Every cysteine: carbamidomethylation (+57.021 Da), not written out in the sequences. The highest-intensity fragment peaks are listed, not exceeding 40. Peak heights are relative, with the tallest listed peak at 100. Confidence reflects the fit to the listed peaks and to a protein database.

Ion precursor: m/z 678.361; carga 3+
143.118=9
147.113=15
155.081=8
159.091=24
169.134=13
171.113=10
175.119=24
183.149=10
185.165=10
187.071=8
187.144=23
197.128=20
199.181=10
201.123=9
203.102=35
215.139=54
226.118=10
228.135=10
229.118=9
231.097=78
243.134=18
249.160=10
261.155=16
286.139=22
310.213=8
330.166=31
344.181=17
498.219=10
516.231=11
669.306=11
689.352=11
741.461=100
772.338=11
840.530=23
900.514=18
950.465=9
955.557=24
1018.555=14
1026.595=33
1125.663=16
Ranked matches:
  LEQATLDMLGSADKVTVNK (highly likely, 90%)
Modifications: none
Explained intensity: 16%
Backbone bonds with an ion: 5 of 18
Precursor neutral mass: 2032.061 Da
Residues whose order the peaks leave open: L1-E2, Q3-L6, D7-L9, G10-V17
Matched peaks: y1 147.113; y2 261.155; y10 1018.555; y13++ 689.352; b2 243.134; a2 215.139

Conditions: The protease here was trypsin. MS2 spectra: HCD, acquired on Q Exactive.